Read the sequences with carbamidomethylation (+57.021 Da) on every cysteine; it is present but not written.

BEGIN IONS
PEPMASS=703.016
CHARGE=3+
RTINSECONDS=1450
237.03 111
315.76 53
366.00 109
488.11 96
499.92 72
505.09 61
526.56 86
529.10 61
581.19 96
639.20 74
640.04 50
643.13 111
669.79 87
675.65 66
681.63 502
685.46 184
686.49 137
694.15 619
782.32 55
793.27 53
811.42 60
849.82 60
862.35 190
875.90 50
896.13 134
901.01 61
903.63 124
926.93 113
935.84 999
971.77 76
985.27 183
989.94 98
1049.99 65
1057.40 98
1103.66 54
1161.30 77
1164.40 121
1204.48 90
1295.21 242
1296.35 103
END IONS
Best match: HVFSTNQENFLM[+15.9949]DGKPVK, probability 90%
Theoretical neutral mass: 2106.0204 Da
Intensity explained: 41%
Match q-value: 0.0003
From protein: Beta-galactosidase (Amuc_1686, B2UM60)
Position in protein: 32-49
Measured neutral mass: 2106.026 Da
Order taken from the database: S4-E8, L11-M12, D13-K18
Fragment annotation: 237.03 (b2), 366.00 (b3-H2O), 529.10 (b9 2+), 643.13 (y6), 862.35 (y15 2+), 903.63 (y8), 926.93 (y16-H2O 2+), 935.84 (y16 2+), 985.27 (y17 2+), 1057.40 (b9), 1164.40 (y10), 1204.48 (b10)

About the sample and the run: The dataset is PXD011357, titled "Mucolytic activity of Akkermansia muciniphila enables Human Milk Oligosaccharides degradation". In terms of species, the sample is from Akkermansia muciniphila ATCC BAA-835. Conditions of this sample: strain: Muc T (ATCC BAA-835); material: cells; genotype: wild type; medium: basal medium with 0.5% purified mucin; time: 15 h. Digest: trypsin. Note that the data were acquired on LTQ Orbitrap with CID fragmentation. The fragment scans are low resolution (about ±0.5 m/z).